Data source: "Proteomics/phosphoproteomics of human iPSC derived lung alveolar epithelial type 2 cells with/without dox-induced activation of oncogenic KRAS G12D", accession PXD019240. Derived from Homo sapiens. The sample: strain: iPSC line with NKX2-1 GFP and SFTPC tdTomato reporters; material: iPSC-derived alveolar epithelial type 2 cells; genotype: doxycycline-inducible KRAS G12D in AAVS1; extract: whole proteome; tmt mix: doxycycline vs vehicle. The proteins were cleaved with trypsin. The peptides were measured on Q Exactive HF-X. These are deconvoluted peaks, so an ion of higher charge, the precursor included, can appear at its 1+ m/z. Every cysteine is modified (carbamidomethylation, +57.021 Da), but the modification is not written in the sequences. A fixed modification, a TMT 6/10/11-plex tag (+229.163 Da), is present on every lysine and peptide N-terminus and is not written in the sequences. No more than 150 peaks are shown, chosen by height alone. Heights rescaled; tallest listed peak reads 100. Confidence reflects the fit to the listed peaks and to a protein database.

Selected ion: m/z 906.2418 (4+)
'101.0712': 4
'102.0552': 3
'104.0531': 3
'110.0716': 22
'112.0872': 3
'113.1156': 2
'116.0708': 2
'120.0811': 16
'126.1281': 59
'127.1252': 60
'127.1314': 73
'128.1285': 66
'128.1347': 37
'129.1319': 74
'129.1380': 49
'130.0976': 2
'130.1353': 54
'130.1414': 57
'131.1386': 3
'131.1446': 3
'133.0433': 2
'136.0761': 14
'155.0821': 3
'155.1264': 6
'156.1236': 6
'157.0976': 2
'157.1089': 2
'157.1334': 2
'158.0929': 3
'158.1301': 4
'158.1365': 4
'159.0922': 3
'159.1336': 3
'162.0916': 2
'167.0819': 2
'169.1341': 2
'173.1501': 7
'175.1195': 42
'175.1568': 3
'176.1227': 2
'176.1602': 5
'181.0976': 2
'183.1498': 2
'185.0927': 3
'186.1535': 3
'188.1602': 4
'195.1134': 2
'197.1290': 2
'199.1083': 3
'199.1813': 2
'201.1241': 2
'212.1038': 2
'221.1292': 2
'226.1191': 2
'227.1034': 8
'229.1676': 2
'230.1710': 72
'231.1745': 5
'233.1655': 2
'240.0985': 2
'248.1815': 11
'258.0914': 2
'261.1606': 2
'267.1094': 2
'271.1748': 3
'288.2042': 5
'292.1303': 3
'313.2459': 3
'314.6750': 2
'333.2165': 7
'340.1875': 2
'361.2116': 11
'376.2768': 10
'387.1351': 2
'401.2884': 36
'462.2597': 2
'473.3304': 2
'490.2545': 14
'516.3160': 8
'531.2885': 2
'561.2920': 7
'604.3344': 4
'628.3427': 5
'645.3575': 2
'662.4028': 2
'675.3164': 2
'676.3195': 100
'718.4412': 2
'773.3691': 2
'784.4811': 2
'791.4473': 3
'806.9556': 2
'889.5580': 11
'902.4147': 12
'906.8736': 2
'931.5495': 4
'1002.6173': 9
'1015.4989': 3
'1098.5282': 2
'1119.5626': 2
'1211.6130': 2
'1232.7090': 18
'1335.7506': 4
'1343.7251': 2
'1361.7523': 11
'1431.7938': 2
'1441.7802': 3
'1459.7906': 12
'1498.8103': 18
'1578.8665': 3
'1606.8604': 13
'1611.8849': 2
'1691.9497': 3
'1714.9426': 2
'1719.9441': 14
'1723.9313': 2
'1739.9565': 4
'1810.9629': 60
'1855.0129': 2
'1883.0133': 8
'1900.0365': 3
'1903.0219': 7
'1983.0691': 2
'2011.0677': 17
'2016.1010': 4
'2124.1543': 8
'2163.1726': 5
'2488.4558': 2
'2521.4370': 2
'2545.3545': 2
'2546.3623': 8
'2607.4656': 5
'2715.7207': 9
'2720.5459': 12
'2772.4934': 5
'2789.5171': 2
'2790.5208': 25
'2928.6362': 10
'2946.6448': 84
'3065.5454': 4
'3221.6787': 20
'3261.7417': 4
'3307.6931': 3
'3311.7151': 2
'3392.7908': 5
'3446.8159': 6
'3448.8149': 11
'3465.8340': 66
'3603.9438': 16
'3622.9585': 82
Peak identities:
175.1195 y1
288.2042 y2
401.2884 y3
516.3160 y4
645.3575 y5
1002.6173 y6
1232.7090 y8
1361.7523 y9
1498.8103 y10
1611.8849 y11
1739.9565 y12
1903.0219 y13
2016.1010 y14
2163.1726 y15
2607.4656 y17
2720.5459 y18
2946.6448 y20
3261.7417 y23
361.2116 b1
490.2545 b2
561.2920 b3
676.3195 b4
773.3691 b5
902.4147 b6
1015.4989 b7
1459.7906 b9
1606.8604 b10
1719.9441 b11
1883.0133 b12
2011.0677 b13
2124.1543 b14
3221.6787 b21
157.1089 y1-H2O
158.0929 y1-NH3
271.1748 y2-NH3
2928.6362 y20-H2O
1441.7802 b9-H2O
333.2165 a1
462.2597 a2
1431.7938 a9
1578.8665 a10
1691.9497 a11
1855.0129 a12
1983.0691 a13
199.1083 int PE-CO
201.1241 int LS
227.1034 int PE
233.1655 int FL-CO
261.1606 int FL
267.1094 int HE
292.1303 int YQ
340.1875 int PEL
784.4811 int PELSK
931.5495 int PELSKF
101.0712 Imm-Q
102.0552 Imm-E
104.0531 Imm-M
110.0716 Imm-H
112.0872 Imm-R-NH3
120.0811 Imm-F
136.0761 Imm-Y
230.1710 tag ion
126.1281 tag reporter
127.1252 tag reporter
127.1314 tag reporter
128.1285 tag reporter
128.1347 tag reporter
129.1319 tag reporter
129.1380 tag reporter
130.1353 tag reporter
130.1414 tag reporter
131.1386 tag reporter
131.1446 tag reporter
176.1227 y1 13C
231.1745 tag ion 13C
Candidate peptides:
- MEADPELSKFLYQLHETEKEDLIR - very strong
Mods: only the fixed ones; Matched intensity: 72%; Cleavages seen: 21 of 23; Observed mass: 3620.938 Da